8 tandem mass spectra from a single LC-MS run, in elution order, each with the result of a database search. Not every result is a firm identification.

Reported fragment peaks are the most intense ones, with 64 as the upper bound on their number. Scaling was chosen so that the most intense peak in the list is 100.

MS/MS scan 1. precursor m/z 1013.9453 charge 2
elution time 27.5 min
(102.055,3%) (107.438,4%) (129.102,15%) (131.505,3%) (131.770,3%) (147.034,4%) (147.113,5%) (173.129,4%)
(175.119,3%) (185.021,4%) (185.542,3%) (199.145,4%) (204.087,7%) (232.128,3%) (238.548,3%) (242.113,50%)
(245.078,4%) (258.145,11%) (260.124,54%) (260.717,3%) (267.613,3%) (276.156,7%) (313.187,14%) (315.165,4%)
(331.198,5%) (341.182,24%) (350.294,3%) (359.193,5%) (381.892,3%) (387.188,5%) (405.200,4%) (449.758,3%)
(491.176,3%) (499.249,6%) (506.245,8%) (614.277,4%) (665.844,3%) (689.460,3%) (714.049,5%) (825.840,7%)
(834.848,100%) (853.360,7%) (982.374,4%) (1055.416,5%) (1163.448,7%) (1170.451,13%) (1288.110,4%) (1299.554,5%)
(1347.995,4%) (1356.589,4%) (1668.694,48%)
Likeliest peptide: TGTVPGSEKDSDSMETEEK
Certainty: 0.99
Mods: none; Share of listed intensity explained: 76%; Cleavages seen: 9 of 18; Protein: 26S proteasome non-ATPase regulatory subunit 1 (PSMD1, Q99460); Location: 284-302; Precursor neutral mass: 2025.876 Da; Residues whose order the peaks leave open: T1-T3, P5-K9, S11-D12, S13-E15
Peak assignments: 102.055 (E immonium) | 129.102 (y1-H2O) | 147.113 (y1) | 232.128 (a3) | 242.113 (b3-H2O) | 258.145 (y2-H2O) | 260.124 (b3) | 276.156 (y2) | 331.198 (a4) | 341.182 (b4-H2O) | 359.193 (b4) | 387.188 (y3-H2O) | 405.200 (y3) | 499.249 (int. PGSEK) | 506.245 (y4) | 614.277 (int. PGSEKD) | 825.840 (y15-H2O 2+) | 834.848 (y15 2+) | 853.360 (y7) | 1055.416 (y9) | 1170.451 (y10) | 1668.694 (y15)

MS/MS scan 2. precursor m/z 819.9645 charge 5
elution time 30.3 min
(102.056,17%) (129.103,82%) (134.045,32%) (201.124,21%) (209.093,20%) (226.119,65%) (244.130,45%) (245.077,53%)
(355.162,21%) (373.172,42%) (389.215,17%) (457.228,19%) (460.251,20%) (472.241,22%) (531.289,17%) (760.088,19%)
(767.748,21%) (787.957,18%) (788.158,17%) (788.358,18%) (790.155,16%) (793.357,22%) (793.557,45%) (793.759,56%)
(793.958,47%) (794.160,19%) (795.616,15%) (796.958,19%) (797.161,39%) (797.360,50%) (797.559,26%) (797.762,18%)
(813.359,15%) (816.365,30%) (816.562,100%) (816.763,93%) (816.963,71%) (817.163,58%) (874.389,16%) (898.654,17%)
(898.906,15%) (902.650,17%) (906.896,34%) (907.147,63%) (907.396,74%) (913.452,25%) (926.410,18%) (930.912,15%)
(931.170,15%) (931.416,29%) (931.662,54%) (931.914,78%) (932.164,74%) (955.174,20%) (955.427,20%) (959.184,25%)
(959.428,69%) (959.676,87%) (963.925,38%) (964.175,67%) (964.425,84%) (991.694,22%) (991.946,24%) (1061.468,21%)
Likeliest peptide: DKEVSDDEAEEKEDKEEEKEKEEKESEDKPEIED
Certainty: 0.60
Precursor neutral mass: 4094.786 Da
Peak assignments: 102.056 (E immonium) | 134.045 (y1) | 226.119 (b2-H2O) | 244.130 (b2) | 245.077 (y2-H2O) | 355.162 (b3-H2O) | 373.172 (b3) | 472.241 (b4) | 796.958 (y33 5+) | 797.161 (y33 5+ iso1) | 797.360 (y33 5+ iso2) | 797.559 (y33 5+ iso3) | 816.365 (precursor-H2O 5+) | 816.562 (precursor-NH3 5+) | 816.763 (precursor-NH3 5+ iso1) | 816.963 (precursor-NH3 5+ iso2) | 817.163 (precursor-NH3 5+ iso3) | 874.389 (b15 2+) | 1061.468 (y9)

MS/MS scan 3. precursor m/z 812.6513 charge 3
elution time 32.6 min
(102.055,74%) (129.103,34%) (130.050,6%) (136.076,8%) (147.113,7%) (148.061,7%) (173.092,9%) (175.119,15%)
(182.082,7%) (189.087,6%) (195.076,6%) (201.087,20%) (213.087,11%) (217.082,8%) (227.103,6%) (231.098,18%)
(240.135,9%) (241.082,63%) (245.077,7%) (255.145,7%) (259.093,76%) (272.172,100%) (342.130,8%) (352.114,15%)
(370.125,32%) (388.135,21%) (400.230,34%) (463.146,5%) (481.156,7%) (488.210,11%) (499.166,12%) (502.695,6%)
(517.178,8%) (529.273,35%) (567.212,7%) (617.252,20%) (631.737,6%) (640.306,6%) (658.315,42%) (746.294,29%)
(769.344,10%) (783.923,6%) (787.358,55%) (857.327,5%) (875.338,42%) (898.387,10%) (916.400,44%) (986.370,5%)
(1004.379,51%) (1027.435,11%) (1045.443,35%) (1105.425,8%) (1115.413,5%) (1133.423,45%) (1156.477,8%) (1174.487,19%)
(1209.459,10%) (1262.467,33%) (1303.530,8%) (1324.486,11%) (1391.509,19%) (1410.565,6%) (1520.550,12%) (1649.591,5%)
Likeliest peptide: DRSEEEEEEEEEEEEEQPR
Certainty: 0.99
Mods: none; Share of listed intensity explained: 83%; Cleavages seen: 15 of 18; Protein: DDB1- and CUL4-associated factor 8 (DCAF8, Q5TAQ9); Location: 97-115; Precursor neutral mass: 2434.932 Da; Residues whose order the peaks leave open: D1-E4
Peak assignments: 102.055 (E immonium) | 175.119 (y1) | 189.087 (int. SE-CO) | 217.082 (int. SE) | 231.098 (int. EE-CO) | 241.082 (int. EE-H2O) | 255.145 (y2-NH3) | 259.093 (int. EE) | 272.172 (y2) | 370.125 (int. EEE-H2O) | 388.135 (int. EEE) | 400.230 (y3) | 488.210 (b4) | 502.695 (b8 2+) | 517.178 (int. EEEE) | 529.273 (y4) | 567.212 (b9 2+) | 617.252 (b5) | 631.737 (b10 2+) | 640.306 (y5-H2O) | 658.315 (y5) | 746.294 (b6) | 769.344 (y6-H2O) | 787.358 (y6) | 857.327 (b7-H2O) | 875.338 (b7) | 898.387 (y7-H2O) | 916.400 (y7) | 986.370 (b8-H2O) | 1004.379 (b8) | 1027.435 (y8-H2O) | 1045.443 (y8) | 1105.425 (a9) | 1115.413 (b9-H2O) | 1133.423 (b9) | 1156.477 (y9-H2O) | 1174.487 (y9) | 1262.467 (b10) | 1303.530 (y10) | 1391.509 (b11) | 1520.550 (b12) | 1649.591 (b13)

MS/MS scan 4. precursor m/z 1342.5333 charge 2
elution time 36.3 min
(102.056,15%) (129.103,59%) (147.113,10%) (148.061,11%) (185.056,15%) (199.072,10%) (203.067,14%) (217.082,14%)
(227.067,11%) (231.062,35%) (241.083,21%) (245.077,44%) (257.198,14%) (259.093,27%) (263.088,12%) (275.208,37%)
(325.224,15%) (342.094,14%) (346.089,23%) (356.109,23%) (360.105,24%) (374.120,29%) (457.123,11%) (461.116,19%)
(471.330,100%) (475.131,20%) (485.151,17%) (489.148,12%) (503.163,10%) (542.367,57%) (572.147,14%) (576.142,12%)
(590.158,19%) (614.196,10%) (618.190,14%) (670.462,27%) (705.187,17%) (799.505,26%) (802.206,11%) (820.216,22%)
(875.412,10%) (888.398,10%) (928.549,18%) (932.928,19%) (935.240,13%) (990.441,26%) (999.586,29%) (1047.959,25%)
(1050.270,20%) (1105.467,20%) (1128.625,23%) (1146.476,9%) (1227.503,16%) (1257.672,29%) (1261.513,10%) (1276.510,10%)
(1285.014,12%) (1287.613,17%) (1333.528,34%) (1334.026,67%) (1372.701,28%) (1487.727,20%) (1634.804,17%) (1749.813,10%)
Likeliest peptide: DDEDDDDDDFDDEEAEEKAPVKK
Certainty: 0.99
Mods: none; Share of listed intensity explained: 89%; Cleavages seen: 21 of 22; Protein: Nucleophosmin (NPM1, P06748); Location: 172-194; Precursor neutral mass: 2683.052 Da; Residues whose order the peaks leave open: P20-V21
Peak assignments: 102.056 (E immonium) | 129.103 (y1-H2O) | 147.113 (y1) | 203.067 (a2) | 217.082 (int. DE-CO) | 227.067 (int. DE-H2O) | 231.062 (b2) | 241.083 (int. EE-H2O) | 245.077 (int. DE) | 257.198 (y2-H2O) | 259.093 (int. EE) | 275.208 (y2) | 325.224 (int. PVK) | 342.094 (b3-H2O) | 346.089 (int. DDD) | 356.109 (int. DEE-H2O) | 360.105 (b3) | 374.120 (int. DEE) | 457.123 (b4-H2O) | 461.116 (int. DDDD) | 471.330 (y4) | 475.131 (b4) | 489.148 (int. DDEE) | 542.367 (y5) | 572.147 (b5-H2O) | 590.158 (b5) | 670.462 (y6) | 705.187 (b6) | 799.505 (y7) | 802.206 (b7-H2O) | 820.216 (b7) | 875.412 (y15 2+) | 928.549 (y8) | 932.928 (y16 2+) | 935.240 (b8) | 990.441 (y17 2+) | 999.586 (y9) | 1047.959 (y18 2+) | 1050.270 (b9) | 1105.467 (y19 2+) | 1128.625 (y10) | 1227.503 (y21 2+) | 1257.672 (y11) | 1276.510 (y22-NH3 2+) | 1285.014 (y22 2+) | 1333.528 (precursor-H2O 2+) | 1334.026 (precursor-NH3 2+) | 1372.701 (y12) | 1487.727 (y13) | 1634.804 (y14) | 1749.813 (y15)

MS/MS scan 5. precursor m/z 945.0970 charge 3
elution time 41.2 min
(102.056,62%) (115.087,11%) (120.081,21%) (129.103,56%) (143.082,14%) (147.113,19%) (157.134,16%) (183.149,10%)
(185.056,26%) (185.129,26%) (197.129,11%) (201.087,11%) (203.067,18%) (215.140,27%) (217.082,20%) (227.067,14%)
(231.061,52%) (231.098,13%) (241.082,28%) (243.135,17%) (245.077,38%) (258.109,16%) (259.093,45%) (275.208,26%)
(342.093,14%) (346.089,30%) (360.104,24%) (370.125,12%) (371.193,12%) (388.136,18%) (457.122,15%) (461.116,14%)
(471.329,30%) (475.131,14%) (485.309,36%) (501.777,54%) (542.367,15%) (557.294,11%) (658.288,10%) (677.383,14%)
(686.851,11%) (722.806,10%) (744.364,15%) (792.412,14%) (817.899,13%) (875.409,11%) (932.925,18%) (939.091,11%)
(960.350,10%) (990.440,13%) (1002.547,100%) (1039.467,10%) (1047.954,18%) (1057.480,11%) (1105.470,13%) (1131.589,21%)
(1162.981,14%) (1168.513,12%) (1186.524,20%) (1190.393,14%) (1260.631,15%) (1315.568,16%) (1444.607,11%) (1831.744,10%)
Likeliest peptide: Q[Deamidated]IIDRDGEEEEEEEEPLDESSVKK
Certainty: 0.99
Mods: deamidation on Q1; Share of listed intensity explained: 44%; Cleavages seen: 12 of 23; Protein: Beta-catenin-like protein 1 (CTNNBL1, Q8WYA6); Location: 61-84; Precursor neutral mass: 2832.269 Da; Residues whose order the peaks leave open: Q1-I2, I3-E9, P16-L17, E19-V22
Peak assignments: 102.056 (a1) | 129.103 (y1-H2O) | 147.113 (y1) | 215.140 (a2) | 243.135 (b2) | 275.208 (y2) | 370.125 (int. EEE-H2O) | 388.136 (int. EEE) | 501.777 (y9 2+) | 557.294 (y10-H2O 2+) | 658.288 (b11 2+) | 677.383 (y6) | 722.806 (b12 2+) | 792.412 (y7) | 939.091 (precursor-H2O 3+) | 1002.547 (y9) | 1039.467 (b9-H2O) | 1057.480 (b9) | 1131.589 (y10) | 1168.513 (b10-H2O) | 1186.524 (b10) | 1260.631 (y11) | 1315.568 (b11) | 1444.607 (b12) | 1831.744 (b15)

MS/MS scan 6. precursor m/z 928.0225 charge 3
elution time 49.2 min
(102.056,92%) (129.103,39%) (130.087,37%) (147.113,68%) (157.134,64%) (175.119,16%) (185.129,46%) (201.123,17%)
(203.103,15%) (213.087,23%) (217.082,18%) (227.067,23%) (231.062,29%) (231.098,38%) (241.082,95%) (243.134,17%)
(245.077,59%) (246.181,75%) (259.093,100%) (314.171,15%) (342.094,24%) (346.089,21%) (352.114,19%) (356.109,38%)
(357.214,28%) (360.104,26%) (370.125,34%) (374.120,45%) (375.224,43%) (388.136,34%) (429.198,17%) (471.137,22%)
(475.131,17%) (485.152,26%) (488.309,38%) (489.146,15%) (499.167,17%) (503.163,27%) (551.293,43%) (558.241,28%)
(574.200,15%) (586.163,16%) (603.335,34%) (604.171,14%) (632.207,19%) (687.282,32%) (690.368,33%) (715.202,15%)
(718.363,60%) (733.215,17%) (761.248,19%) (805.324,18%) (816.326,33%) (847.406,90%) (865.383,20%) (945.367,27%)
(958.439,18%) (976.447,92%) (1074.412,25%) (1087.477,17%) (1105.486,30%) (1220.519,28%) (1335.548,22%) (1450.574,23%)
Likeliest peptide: AIEDEEEEEEEDDDEEEDDLEVK
Certainty: 0.99
Mods: none; Share of listed intensity explained: 82%; Cleavages seen: 20 of 22; Protein: Protein disulfide-isomerase A4 (PDIA4, P13667); Location: 37-59; Precursor neutral mass: 2781.046 Da; Residues whose order the peaks leave open: A1-I2
Peak assignments: 102.056 (E immonium) | 129.103 (y1-H2O) | 130.087 (y1-NH3) | 147.113 (y1) | 157.134 (a2) | 185.129 (b2) | 217.082 (int. ED-CO) | 227.067 (int. ED-H2O) | 231.062 (int. DD) | 231.098 (int. EE-CO) | 241.082 (int. EE-H2O) | 243.134 (int. IE) | 245.077 (int. ED) | 246.181 (y2) | 259.093 (int. EE) | 314.171 (b3) | 342.094 (int. EDD-H2O) | 346.089 (int. DDD) | 356.109 (int. EDE-H2O) | 357.214 (y3-H2O) | 360.104 (int. EDD) | 370.125 (int. EEE-H2O) | 374.120 (int. EDE) | 375.224 (y3) | 388.136 (int. EEE) | 429.198 (b4) | 475.131 (int. EDDD) | 488.309 (y4) | 489.146 (int. EEDD) | 503.163 (int. EDEE) | 558.241 (b5) | 603.335 (y5) | 687.282 (b6) | 718.363 (y6) | 816.326 (b7) | 847.406 (y7) | 945.367 (b8) | 958.439 (y8-H2O) | 976.447 (y8) | 1074.412 (b9) | 1087.477 (y9-H2O) | 1105.486 (y9) | 1220.519 (y10) | 1335.548 (y11) | 1450.574 (y12)

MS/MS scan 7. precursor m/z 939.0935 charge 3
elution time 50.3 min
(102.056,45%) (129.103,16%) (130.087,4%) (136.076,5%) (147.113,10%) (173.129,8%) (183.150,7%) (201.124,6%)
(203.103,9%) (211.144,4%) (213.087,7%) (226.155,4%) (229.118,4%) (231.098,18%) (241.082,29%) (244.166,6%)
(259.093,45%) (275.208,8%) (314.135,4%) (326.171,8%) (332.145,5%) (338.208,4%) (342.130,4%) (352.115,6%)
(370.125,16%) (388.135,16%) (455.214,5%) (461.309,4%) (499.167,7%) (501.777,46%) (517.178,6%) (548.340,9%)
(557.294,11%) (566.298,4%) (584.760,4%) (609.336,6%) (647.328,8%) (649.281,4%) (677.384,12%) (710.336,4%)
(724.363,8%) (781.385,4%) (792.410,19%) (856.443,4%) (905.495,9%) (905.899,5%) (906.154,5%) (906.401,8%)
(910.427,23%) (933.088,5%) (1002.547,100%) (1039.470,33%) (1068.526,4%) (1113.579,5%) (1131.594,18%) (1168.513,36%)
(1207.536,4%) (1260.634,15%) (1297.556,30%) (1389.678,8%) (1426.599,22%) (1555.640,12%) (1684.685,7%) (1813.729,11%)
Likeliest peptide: [Gln->pyro-Glu]-QIIDRDGEEEEEEEEPLDESSVKK
Certainty: 0.99
Mods: cyclisation to pyroglutamate on the N-terminus; Share of listed intensity explained: 87%; Cleavages seen: 19 of 23; Protein: Beta-catenin-like protein 1 (CTNNBL1, Q8WYA6); Location: 61-84; Precursor neutral mass: 2814.259 Da; Residues whose order the peaks leave open: Q1-I3, D4-R5, S21-V22
Peak assignments: 102.056 (E immonium) | 129.103 (y1-H2O) | 130.087 (y1-NH3) | 147.113 (y1) | 183.150 (int. PL-CO) | 201.124 (int. ID-CO) | 211.144 (int. PL) | 229.118 (int. ID) | 231.098 (int. EE-CO) | 241.082 (int. EE-H2O) | 259.093 (int. EE) | 275.208 (y2) | 326.171 (int. PLD) | 338.208 (b3) | 370.125 (int. EEE-H2O) | 388.135 (int. EEE) | 455.214 (int. EPLD) | 461.309 (y4) | 501.777 (y9 2+) | 517.178 (int. EEEE) | 548.340 (y5) | 557.294 (y10-H2O 2+) | 566.298 (y10 2+) | 584.760 (b10 2+) | 609.336 (b5) | 649.281 (b11 2+) | 677.384 (y6) | 724.363 (b6) | 781.385 (b7) | 792.410 (y7) | 905.495 (y8) | 910.427 (b8) | 933.088 (precursor-H2O 3+) | 1002.547 (y9) | 1039.470 (b9) | 1113.579 (y10-H2O) | 1131.594 (y10) | 1168.513 (b10) | 1260.634 (y11) | 1297.556 (b11) | 1389.678 (y12) | 1426.599 (b12) | 1555.640 (b13) | 1684.685 (b14) | 1813.729 (b15)

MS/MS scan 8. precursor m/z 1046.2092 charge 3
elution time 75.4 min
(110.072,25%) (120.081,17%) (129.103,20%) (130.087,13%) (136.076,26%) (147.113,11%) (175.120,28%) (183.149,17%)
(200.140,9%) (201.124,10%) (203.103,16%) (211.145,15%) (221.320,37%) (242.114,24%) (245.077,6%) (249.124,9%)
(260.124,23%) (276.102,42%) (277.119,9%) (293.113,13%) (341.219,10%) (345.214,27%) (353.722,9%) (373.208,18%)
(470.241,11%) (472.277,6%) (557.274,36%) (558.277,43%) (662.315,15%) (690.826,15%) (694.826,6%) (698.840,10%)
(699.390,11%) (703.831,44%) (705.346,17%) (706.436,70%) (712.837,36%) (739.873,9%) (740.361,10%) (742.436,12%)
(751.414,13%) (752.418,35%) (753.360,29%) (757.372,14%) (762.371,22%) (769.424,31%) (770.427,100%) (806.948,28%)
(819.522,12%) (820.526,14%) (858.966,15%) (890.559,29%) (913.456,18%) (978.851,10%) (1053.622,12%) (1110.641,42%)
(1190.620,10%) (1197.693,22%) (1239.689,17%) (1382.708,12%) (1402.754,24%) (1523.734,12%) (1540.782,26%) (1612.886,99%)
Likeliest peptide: [Acetyl]-TGIVMDSGDGVTHIVPIYEGYALPHAILR
Certainty: 0.90
Mods: acetylation on the N-terminus; Share of listed intensity explained: 29%; Cleavages seen: 9 of 28; Protein: Beta-actin-like protein 2 (ACTBL2, Q562R1); Location: 150-178; Precursor neutral mass: 3135.606 Da; Residues whose order the peaks leave open: T1-V15, P16-I17, P24-L28
Peak assignments: 110.072 (H immonium) | 136.076 (Y immonium) | 175.120 (y1) | 353.722 (y6 2+) | 706.436 (y6) | 806.948 (y14 2+) | 819.522 (y7) | 890.559 (y8) | 1053.622 (y9) | 1110.641 (y10) | 1239.689 (y11) | 1402.754 (y12) | 1612.886 (y14)

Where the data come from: This sample is of Homo sapiens origin. Sample details: material: bladder tissue; method: LC-MS/MS, Q Exactive HF. Fragmented by HCD.